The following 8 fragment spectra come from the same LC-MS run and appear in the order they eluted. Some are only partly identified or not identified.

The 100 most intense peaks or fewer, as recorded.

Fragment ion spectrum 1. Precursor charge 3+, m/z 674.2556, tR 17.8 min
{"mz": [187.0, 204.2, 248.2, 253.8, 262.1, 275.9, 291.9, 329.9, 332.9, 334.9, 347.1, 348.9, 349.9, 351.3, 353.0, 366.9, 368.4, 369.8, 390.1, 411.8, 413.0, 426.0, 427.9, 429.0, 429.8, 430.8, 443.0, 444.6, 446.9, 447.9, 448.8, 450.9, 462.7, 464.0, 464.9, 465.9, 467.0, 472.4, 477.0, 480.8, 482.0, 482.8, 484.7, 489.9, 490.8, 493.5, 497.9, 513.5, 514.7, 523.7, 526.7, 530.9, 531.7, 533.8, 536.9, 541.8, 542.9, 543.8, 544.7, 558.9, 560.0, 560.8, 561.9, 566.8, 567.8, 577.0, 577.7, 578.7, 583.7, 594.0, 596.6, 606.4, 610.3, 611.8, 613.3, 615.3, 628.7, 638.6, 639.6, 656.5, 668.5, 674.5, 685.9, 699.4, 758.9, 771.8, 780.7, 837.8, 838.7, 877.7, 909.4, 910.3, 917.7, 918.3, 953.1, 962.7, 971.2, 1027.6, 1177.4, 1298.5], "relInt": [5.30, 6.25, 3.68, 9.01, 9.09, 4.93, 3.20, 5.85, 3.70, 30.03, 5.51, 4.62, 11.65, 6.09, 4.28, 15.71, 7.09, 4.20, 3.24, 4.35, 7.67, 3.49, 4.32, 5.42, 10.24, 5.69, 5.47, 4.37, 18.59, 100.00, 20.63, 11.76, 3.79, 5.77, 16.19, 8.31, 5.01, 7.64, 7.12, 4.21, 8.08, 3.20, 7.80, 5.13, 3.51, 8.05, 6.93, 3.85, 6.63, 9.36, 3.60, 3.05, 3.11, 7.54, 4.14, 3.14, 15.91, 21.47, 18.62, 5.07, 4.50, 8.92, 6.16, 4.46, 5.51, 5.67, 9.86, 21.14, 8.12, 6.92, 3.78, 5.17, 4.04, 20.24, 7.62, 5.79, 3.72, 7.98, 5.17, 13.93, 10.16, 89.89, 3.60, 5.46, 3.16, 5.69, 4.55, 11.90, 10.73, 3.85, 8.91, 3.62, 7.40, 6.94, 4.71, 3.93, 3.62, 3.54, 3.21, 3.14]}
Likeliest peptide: DAC[Carbamidomethyl]DSDQDKDGDGHQDSR
Match probability: 0.85
Assigned peaks:
262.1  y2
699.4  y6
493.5  y9 2+
615.3  y11 2+
837.8  y15 2+
187.0  b2
347.1  b3
758.9  b14 2+
668.5  precursor-H2O 3+

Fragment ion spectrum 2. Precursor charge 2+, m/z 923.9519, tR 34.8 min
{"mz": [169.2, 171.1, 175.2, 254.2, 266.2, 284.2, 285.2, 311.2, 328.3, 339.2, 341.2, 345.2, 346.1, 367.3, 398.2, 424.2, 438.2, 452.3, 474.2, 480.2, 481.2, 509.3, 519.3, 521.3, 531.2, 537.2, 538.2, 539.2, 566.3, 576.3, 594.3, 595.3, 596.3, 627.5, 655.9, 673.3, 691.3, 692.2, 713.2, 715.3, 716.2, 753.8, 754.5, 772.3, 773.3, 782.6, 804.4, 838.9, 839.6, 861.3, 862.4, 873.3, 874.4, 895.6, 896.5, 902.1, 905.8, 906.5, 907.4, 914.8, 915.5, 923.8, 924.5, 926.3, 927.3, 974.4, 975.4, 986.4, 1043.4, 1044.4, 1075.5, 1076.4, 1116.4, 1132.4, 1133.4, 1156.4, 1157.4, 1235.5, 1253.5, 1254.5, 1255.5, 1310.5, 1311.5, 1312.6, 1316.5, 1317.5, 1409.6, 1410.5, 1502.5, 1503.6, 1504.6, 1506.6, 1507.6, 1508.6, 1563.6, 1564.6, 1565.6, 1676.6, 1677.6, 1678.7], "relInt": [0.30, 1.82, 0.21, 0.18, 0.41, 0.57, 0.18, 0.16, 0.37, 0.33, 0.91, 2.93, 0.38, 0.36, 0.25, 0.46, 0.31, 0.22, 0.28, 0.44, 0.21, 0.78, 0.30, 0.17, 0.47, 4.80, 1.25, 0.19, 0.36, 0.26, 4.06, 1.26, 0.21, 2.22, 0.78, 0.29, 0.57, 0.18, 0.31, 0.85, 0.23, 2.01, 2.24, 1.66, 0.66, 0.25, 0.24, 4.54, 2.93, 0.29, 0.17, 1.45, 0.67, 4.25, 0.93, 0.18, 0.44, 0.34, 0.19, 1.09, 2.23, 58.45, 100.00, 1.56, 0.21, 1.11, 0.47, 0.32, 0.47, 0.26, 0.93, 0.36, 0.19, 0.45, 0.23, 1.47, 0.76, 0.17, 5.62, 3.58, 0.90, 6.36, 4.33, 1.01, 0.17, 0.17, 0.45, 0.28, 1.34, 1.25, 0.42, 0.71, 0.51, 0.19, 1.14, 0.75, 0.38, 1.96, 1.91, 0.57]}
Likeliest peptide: GP[Oxidation]P[Oxidation]GPVGPP[Oxidation]GLTGPSGEP[Oxidation]GR
Match probability: 0.75
Assigned peaks:
175.2  y1
345.2  y3
474.2  y4
531.2  y5
715.3  y7
772.3  y8
873.3  y9
986.4  y10
1043.4  y11
1156.4  y12
1253.5  y13
627.5  y13 2+
1310.5  y14
655.9  y14 2+
1409.6  y15
1506.6  y16
753.8  y16 2+
1563.6  y17
1676.6  y18
838.9  y18 2+
895.6  y19 2+
171.1  b2
284.2  b3
341.2  b4
438.2  b5
537.2  b6
594.3  b7
691.3  b8
804.4  b9
861.3  b10
974.4  b11
1075.5  b12
1132.4  b13
1316.5  b15
1502.5  b17
1235.5  y13-H2O
266.2  b3-H2O
519.3  b6-H2O
576.3  b7-H2O
673.3  b8-H2O
509.3  a6
566.3  a7
914.8  precursor-H2O 2+
538.2  b6 isotope
595.3  b7 isotope
692.2  b8 isotope
716.2  y7 isotope
773.3  y8 isotope
862.4  b10 isotope
874.4  y9 isotope
975.4  b11 isotope
1044.4  y11 isotope
1076.4  b12 isotope
1133.4  b13 isotope
1157.4  y12 isotope
1254.5  y13 isotope
1311.5  y14 isotope
1317.5  b15 isotope
1410.5  y15 isotope
1503.6  b17 isotope
1507.6  y16 isotope
1564.6  y17 isotope
1677.6  y18 isotope

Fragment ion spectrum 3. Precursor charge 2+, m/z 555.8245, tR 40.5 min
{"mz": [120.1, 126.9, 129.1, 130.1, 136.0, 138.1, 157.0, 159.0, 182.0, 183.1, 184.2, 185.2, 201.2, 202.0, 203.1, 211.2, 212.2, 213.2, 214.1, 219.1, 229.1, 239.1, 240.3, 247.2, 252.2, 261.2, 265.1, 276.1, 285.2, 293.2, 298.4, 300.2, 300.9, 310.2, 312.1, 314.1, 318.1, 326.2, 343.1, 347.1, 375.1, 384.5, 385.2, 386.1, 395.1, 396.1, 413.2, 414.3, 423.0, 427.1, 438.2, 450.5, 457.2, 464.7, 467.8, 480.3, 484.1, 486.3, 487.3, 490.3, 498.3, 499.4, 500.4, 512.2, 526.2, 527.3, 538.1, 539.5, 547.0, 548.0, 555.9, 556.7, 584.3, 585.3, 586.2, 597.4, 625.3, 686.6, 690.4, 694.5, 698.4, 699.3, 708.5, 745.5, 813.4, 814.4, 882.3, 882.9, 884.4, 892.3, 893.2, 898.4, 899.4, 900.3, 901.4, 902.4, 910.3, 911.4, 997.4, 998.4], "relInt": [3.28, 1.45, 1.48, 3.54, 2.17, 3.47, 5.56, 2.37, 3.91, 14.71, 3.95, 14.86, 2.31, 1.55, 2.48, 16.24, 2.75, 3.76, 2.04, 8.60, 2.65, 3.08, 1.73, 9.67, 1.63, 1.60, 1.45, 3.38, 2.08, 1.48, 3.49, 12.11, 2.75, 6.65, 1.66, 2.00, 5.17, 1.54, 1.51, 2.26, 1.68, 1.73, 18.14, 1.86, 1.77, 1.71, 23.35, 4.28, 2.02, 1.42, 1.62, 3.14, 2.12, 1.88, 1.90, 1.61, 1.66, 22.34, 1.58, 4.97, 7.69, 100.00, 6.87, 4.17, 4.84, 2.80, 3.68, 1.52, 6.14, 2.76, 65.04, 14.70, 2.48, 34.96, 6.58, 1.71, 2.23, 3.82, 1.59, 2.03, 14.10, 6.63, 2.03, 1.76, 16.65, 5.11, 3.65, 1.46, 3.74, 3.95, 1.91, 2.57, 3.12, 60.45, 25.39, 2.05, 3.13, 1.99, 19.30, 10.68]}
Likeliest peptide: LPSDIVTTVR[Label:13C(6)15N(4)]
Match probability: 0.99
Assigned peaks:
185.2  y1
385.2  y3
486.3  y4
585.3  y5
698.4  y6
813.4  y7
900.3  y8
997.4  y9
499.4  y9 2+
211.2  b2
413.2  b4
526.2  b5
625.3  b6
183.1  a2
898.4  a9
386.1  y3 isotope
414.3  b4 isotope
487.3  y4 isotope
586.2  y5 isotope
699.3  y6 isotope
814.4  y7 isotope
901.4  y8 isotope
998.4  y9 isotope

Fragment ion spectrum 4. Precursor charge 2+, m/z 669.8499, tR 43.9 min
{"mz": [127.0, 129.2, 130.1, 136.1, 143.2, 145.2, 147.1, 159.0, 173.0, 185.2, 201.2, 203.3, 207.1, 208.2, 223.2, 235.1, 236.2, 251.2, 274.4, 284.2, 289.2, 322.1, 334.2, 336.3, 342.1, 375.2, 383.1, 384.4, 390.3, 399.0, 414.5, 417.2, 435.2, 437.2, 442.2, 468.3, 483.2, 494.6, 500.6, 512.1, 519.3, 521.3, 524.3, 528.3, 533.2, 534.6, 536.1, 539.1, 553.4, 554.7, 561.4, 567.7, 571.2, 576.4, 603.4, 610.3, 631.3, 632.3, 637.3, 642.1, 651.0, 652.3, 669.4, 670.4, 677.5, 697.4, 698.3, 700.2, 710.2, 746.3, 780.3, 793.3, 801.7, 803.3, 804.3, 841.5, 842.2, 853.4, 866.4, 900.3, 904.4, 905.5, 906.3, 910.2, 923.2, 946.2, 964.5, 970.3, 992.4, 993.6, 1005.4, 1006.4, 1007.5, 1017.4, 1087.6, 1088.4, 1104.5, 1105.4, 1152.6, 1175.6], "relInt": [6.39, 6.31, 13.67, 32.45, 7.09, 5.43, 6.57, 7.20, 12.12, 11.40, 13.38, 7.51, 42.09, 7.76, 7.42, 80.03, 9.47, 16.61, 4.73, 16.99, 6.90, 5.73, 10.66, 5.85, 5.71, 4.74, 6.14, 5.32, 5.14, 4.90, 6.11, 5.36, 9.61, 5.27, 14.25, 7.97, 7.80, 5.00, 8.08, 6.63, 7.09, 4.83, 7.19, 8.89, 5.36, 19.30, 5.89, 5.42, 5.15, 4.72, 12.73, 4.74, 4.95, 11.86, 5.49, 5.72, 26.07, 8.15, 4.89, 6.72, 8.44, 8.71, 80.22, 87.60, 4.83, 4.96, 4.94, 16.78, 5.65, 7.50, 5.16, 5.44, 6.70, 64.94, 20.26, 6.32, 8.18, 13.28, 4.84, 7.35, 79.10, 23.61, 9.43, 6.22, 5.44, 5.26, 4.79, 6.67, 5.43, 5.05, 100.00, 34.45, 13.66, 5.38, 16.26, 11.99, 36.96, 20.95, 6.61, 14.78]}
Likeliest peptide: YAVTTGDYGIIR[Label:13C(6)15N(4)]
Match probability: 0.99
Assigned peaks:
185.2  y1
468.3  y4
631.3  y5
746.3  y6
803.3  y7
904.4  y8
1005.4  y9
1104.5  y10
1175.6  y11
235.1  b2
334.2  b3
435.2  b4
536.1  b5
417.2  b4-H2O
910.2  b9-H2O
207.1  a2
900.3  a9
632.3  y5 isotope
804.3  y7 isotope
905.5  y8 isotope
1006.4  y9 isotope
1105.4  y10 isotope

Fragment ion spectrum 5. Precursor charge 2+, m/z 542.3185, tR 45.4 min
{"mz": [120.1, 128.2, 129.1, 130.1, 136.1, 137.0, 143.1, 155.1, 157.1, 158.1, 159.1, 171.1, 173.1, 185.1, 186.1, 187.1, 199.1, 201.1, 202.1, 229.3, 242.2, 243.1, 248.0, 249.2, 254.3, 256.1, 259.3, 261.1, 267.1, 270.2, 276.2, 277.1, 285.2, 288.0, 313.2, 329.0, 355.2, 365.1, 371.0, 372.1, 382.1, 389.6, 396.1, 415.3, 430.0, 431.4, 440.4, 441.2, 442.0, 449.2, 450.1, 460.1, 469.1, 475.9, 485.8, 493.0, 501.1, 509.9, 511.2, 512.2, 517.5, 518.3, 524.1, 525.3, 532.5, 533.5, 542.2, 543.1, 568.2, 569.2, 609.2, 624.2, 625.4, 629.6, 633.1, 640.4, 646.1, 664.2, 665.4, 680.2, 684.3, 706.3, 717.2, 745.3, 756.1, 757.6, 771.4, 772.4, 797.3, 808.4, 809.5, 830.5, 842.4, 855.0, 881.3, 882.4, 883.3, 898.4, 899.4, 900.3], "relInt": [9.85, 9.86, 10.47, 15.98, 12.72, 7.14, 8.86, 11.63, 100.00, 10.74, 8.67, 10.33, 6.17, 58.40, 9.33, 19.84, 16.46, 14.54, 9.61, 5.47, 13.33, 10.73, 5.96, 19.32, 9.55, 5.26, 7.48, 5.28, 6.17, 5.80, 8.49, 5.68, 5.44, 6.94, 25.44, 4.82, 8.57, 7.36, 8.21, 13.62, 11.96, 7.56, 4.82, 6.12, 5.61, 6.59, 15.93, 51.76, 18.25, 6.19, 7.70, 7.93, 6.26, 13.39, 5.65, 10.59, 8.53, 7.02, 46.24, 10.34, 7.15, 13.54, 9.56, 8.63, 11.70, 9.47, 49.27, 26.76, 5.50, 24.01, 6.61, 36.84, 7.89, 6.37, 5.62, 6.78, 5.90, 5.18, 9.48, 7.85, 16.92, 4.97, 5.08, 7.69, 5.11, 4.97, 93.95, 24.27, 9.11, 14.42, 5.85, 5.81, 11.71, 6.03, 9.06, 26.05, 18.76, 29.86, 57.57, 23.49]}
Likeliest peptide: ALQFLEQVK[Label:13C(6)15N(2)]
Match probability: 0.99
Assigned peaks:
155.1  y1
382.1  y3
511.2  y4
256.1  y4 2+
624.2  y5
771.4  y6
899.4  y7
450.1  y7 2+
185.1  b2
313.2  b3
460.1  b4
365.1  y3-NH3
882.4  y7-NH3
441.2  y7-H2O 2+
684.3  b6-H2O
157.1  a2
285.2  a3
120.1  imm F
512.2  y4 isotope
625.4  y5 isotope
772.4  y6 isotope
883.3  y7-NH3 isotope
900.3  y7 isotope

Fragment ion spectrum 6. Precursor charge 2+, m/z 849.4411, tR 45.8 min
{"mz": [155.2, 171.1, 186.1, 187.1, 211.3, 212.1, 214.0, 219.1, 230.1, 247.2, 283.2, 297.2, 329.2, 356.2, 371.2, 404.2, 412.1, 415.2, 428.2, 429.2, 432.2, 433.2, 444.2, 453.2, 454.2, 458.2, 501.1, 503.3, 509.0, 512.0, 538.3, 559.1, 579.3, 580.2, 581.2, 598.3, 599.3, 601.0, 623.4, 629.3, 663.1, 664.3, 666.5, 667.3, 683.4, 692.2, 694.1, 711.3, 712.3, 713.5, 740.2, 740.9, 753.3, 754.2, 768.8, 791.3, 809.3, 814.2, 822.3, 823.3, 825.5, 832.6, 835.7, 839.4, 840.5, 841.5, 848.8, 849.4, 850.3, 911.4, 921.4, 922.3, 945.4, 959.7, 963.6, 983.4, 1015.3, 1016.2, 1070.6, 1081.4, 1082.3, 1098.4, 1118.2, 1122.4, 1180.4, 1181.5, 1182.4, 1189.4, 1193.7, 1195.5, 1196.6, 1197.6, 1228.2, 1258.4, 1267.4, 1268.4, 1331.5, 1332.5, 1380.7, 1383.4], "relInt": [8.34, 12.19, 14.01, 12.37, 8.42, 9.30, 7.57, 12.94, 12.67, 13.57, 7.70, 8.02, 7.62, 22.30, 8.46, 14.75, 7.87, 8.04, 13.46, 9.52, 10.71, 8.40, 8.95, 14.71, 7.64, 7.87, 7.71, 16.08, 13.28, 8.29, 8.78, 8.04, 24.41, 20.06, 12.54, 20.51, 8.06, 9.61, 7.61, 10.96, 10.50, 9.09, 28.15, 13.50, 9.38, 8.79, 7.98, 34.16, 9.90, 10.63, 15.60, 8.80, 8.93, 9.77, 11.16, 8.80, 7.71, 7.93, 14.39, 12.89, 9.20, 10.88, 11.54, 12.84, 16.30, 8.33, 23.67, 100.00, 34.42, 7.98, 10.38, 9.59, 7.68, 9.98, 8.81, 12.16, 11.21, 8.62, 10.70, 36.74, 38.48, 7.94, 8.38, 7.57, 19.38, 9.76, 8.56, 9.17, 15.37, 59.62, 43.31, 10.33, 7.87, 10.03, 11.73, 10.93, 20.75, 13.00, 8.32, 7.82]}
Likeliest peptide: VFANAPDSAC[Carbamidomethyl]VIGLQK[Label:13C(6)15N(2)]
Match probability: 0.99
Assigned peaks:
155.2  y1
283.2  y2
453.2  y4
825.5  y7
983.4  y9
1098.4  y10
1195.5  y11
598.3  y11 2+
1380.7  y13
247.2  b2
432.2  b4
503.3  b5
415.2  b4-NH3
1015.3  b10-H2O
219.1  a2
404.2  a4
840.5  precursor-H2O 2+
1016.2  b10-H2O isotope
1196.6  y11 isotope

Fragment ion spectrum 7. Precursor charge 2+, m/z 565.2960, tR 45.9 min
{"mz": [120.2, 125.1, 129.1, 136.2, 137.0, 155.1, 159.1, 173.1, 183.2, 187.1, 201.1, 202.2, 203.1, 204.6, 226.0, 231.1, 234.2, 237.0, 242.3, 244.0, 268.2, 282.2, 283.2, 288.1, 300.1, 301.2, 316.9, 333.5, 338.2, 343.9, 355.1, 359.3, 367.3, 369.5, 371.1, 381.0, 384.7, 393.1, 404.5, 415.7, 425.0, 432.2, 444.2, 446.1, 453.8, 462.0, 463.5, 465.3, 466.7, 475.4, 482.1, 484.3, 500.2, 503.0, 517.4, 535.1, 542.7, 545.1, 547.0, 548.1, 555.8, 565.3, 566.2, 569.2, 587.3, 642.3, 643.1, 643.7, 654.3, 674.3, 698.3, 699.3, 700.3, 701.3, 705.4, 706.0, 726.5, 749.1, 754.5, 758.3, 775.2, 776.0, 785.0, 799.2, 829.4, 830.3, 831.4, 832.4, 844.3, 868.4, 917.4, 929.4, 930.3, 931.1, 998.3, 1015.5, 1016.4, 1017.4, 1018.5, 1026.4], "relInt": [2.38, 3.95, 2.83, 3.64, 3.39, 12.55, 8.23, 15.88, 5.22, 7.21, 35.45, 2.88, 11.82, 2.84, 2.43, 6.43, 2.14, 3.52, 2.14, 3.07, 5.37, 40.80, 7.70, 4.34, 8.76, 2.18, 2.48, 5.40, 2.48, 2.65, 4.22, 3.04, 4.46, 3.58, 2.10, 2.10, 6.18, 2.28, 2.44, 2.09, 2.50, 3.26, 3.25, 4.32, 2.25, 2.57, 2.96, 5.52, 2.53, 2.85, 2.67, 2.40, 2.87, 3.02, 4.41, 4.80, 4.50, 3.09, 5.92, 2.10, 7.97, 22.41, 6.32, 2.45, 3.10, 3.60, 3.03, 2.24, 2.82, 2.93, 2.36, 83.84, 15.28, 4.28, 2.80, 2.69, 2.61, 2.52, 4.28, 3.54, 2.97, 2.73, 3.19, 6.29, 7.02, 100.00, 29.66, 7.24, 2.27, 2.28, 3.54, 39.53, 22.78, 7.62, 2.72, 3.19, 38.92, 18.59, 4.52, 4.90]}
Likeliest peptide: LSVMGC[Carbamidomethyl]DVLK[Label:13C(6)15N(2)]
Match probability: 0.99
Assigned peaks:
155.1  y1
268.2  y2
367.3  y3
642.3  y5
699.3  y6
830.3  y7
929.4  y8
1016.4  y9
201.1  b2
300.1  b3
183.2  b2-H2O
282.2  b3-H2O
844.3  b8-H2O
173.1  a2
700.3  y6 isotope
831.4  y7 isotope
930.3  y8 isotope
1017.4  y9 isotope

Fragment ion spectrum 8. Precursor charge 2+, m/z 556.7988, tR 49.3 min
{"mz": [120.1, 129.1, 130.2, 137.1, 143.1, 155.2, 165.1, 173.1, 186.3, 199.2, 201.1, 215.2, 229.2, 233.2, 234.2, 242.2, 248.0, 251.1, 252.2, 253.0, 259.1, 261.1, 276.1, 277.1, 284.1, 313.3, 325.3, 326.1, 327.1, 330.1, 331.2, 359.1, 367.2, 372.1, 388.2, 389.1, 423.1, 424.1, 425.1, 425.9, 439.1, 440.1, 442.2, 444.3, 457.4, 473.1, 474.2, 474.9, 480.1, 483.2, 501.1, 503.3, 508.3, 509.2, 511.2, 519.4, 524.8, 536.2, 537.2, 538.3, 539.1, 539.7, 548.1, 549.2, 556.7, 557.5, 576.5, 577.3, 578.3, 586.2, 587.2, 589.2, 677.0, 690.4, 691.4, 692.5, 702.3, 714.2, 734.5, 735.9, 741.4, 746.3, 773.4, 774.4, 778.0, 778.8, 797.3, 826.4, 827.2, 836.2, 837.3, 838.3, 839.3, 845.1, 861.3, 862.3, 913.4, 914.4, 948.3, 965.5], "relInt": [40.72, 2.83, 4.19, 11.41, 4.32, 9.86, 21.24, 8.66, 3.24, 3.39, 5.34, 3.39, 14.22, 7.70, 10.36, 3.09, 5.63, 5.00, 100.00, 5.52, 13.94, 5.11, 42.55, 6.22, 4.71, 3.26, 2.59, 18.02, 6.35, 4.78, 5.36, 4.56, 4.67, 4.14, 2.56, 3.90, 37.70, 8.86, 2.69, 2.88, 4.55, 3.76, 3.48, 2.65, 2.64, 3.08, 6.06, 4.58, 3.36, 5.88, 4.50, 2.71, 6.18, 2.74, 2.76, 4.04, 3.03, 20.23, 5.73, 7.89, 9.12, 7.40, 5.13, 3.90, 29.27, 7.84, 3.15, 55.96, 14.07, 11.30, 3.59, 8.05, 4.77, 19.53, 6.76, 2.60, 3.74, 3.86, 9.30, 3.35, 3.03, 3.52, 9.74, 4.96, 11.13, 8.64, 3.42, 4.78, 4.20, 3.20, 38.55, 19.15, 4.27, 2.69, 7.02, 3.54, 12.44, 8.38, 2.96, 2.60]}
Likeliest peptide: FQM[Oxidation]IPLDPK[Label:13C(6)15N(2)]
Match probability: 0.99
Assigned peaks:
155.2  y1
252.2  y2
367.2  y3
577.3  y5
690.4  y6
837.3  y7
965.5  y8
276.1  b2
423.1  b3
536.2  b4
746.3  b6
861.3  b7
137.1  y1-H2O
234.2  y2-H2O
259.1  b2-NH3
424.1  b3 isotope
537.2  b4 isotope
578.3  y5 isotope
691.4  y6 isotope
838.3  y7 isotope
862.3  b7 isotope

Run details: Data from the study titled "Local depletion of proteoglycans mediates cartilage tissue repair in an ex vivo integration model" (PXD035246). Sample species: Sus scrofa domesticus. Sample details: material: articular cartilage explant; medium: SILAC DMEM with 10% dialyzed FBS, heavy arginine and lysine. The digest was prepared with trypsin. Measured on Orbitrap Fusion Lumos (HCD). Fragment m/z values are accurate only to about 0.5.